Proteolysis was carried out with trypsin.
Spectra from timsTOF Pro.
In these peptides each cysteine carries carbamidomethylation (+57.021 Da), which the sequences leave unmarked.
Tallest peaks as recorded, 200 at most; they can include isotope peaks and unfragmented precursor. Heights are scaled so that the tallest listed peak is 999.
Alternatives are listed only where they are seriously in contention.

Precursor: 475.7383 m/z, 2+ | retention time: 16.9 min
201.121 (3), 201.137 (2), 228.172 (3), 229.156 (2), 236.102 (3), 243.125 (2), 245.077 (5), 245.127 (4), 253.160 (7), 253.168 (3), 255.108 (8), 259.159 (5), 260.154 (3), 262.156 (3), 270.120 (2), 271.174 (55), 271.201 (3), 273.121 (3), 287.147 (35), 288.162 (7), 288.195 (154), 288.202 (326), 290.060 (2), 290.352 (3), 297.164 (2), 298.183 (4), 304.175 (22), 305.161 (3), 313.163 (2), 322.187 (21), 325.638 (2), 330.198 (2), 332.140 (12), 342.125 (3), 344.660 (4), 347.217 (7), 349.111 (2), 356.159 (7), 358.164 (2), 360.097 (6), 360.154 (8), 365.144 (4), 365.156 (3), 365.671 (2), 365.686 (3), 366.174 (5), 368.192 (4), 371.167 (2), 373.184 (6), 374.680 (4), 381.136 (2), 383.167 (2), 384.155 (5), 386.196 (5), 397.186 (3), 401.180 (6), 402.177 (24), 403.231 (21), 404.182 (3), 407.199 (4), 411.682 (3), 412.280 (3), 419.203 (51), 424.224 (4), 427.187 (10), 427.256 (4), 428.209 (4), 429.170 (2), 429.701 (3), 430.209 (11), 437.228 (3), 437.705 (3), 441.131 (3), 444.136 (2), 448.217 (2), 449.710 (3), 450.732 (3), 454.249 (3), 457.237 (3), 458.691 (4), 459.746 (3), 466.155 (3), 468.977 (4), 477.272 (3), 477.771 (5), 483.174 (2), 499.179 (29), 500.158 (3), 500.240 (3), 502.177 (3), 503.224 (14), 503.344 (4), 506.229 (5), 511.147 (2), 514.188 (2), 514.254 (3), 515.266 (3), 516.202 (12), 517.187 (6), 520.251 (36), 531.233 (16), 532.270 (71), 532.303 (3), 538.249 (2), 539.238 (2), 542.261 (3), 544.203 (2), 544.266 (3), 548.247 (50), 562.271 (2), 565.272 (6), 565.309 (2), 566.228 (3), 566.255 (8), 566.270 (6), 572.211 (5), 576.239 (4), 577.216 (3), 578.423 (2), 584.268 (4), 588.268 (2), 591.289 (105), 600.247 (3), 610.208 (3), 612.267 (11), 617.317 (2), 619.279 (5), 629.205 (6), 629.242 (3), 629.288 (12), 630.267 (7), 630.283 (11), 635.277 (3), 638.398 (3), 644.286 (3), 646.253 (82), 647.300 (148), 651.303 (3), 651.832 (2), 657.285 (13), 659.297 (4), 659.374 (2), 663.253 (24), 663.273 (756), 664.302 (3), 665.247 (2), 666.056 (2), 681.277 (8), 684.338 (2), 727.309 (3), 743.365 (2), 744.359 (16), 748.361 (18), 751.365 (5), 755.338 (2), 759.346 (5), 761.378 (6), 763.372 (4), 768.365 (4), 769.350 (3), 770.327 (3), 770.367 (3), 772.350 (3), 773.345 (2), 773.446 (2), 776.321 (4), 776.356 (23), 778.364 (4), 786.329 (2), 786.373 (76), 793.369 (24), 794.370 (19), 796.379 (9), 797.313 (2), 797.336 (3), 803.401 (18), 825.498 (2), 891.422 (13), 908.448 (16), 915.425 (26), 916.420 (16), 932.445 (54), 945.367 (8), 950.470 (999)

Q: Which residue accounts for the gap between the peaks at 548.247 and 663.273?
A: Peak-to-peak difference 115.026; matches aspartate (D), residue mass 115.027.

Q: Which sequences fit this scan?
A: FRDEDLR 99%

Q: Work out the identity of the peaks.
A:
mz,ion
245.077,int. DE
271.174,y2-NH3
287.147,b2-NH3
288.202,y2
304.175,b2
332.140,b5(2+)
358.164,int. EDL
383.167,int. RDE-H2O
401.180,int. RDE
402.177,b3-NH3
403.231,y3
419.203,b3
514.254,y4-H2O
516.202,int. RDED
520.251,a4
532.270,y4
548.247,b4
629.288,y5-H2O
630.267,y5-NH3
635.277,a5
646.253,b5-NH3
647.300,y5
663.273,b5
748.361,a6
776.356,b6
786.373,y6-NH3
803.401,y6
950.470,parent

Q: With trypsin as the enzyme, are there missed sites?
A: 1: after R2.

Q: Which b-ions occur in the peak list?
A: b2, b3, b4, b5 and b6.

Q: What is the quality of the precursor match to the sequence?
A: Referenced to the computed m/z of 475.7381, the error is +0.3 ppm.